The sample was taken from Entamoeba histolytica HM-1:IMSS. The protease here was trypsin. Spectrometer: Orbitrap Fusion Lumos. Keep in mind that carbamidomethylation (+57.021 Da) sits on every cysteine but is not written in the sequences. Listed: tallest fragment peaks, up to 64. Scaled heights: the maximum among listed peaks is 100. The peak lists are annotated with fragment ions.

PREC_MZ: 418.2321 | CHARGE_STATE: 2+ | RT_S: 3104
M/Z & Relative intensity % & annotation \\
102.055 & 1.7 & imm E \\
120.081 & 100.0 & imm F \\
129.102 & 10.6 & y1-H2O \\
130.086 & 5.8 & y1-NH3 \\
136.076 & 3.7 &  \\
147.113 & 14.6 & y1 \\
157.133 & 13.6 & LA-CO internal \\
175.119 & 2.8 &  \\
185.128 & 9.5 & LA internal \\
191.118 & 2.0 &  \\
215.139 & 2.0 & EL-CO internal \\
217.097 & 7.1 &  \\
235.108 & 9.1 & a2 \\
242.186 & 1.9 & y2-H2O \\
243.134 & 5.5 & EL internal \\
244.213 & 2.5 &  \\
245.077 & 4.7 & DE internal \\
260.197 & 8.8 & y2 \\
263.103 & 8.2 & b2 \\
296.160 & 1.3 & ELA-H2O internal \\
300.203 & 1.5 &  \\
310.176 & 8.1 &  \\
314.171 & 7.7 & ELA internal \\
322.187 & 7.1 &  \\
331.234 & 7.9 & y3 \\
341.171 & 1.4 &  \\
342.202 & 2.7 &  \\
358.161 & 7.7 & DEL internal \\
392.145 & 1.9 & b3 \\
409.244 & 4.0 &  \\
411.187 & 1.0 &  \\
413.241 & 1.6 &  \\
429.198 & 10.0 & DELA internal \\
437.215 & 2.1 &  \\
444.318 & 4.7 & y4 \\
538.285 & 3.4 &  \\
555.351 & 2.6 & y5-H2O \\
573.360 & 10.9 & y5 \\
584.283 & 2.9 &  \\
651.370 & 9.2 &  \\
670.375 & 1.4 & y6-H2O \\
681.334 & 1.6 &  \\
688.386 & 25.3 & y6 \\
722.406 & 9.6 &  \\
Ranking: {"FDELALK": 0.99}
Formula: C39H62N8O12 | Calculated monoisotopic mass: 834.4487 Da | Error: +1.1 ppm | Matched intensity: 79% | Bonds covered: 6 of 6